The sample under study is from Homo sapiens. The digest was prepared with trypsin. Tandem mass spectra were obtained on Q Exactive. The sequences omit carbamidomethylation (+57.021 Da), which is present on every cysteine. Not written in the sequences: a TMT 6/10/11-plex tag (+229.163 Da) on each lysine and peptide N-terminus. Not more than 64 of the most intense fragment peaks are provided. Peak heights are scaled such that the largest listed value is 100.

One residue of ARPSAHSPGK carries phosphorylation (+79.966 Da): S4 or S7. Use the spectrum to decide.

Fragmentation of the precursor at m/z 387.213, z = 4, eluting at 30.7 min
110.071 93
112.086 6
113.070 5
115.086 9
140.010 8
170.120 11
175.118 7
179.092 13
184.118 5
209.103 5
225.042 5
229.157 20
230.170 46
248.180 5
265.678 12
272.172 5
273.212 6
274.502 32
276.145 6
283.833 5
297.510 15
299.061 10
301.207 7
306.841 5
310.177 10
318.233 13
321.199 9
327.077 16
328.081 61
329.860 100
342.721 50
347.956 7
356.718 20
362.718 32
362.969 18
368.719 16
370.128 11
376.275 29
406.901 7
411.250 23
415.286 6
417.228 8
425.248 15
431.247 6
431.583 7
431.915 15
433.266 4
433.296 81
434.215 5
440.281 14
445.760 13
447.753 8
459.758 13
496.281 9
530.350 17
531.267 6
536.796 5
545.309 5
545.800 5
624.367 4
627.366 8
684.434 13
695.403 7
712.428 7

The site is S7, that is, ARPSAHS[Phospho]PGK. On the basis of b4^2+ at 321.199, b5^2+ at 356.718 and b6^2+ at 425.248, the site that fits is S7, not S4.

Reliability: confident, 99%
Ion assignments: 376.275 (y1), 433.296 (y2), 530.350 (y3), 265.678 (y3^2+), 301.207 (b1), 229.157 (b2^2+), 321.199 (b4^2+), 712.428 (b5), 356.718 (b5^2+), 425.248 (b6^2+), 283.833 (b6^3+), 415.286 (y2-H2O), 368.719 (y5-H3PO4^2+), 447.753 (y7-H3PO4^2+), 496.281 (y8-H3PO4^2+), 440.281 (b2-NH3), 624.367 (b4-NH3), 695.403 (b5-NH3), 459.758 (b7-H3PO4^2+), 536.796 (b9-H3PO4^2+), 273.212 (a1), 684.434 (a5), 362.718 (prec-H3PO4^4+), 209.103 (int AH), 110.071 (imm(H)), 112.086 (imm(R-NH3)), 230.170 (whole tag), 362.969 (prec-H3PO4^4+ 13C)